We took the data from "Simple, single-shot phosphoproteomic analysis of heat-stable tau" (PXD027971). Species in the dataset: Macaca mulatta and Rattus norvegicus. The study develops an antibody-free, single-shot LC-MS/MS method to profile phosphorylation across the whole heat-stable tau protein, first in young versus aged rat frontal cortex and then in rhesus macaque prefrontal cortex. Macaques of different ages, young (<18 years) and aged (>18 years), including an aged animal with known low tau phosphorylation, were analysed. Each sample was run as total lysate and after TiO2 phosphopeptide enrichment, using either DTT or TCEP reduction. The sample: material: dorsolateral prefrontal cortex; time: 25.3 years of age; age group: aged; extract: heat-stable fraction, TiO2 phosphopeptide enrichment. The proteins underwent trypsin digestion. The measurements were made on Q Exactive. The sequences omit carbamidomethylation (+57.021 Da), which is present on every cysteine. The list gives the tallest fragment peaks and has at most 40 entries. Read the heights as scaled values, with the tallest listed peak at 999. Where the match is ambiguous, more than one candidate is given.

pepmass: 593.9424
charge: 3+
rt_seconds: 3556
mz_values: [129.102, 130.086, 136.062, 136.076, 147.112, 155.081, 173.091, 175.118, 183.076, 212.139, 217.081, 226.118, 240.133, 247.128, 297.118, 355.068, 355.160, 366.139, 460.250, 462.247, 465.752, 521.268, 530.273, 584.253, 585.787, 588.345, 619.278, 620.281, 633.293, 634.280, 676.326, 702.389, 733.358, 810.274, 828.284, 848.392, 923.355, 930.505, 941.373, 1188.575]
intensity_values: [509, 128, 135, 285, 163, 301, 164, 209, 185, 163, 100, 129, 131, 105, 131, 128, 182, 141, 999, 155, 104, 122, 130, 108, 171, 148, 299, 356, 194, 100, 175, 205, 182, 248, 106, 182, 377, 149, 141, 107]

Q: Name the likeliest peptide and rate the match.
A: EANNYEEDLNKPTSR
Confidence: firm, 99%

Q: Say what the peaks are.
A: 460.250 [y4]; 136.076 [Y immonium]; 175.118 [y1]; 702.389 [y6]; 183.076 [b2-H2O]; 676.326 [y11++]; 585.787 [y10-H2O++]; 173.091 [a2]; 930.505 [y8]; 588.345 [y5]; 297.118 [b3-H2O]; 530.273 [y9++]; 521.268 [y9-H2O++]; 1188.575 [y10]; 465.752 [y8++]

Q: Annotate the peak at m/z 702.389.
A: The peak at m/z 702.389 is assigned to y6, which represents the last 6 residues (NKPTSR), charge 1+.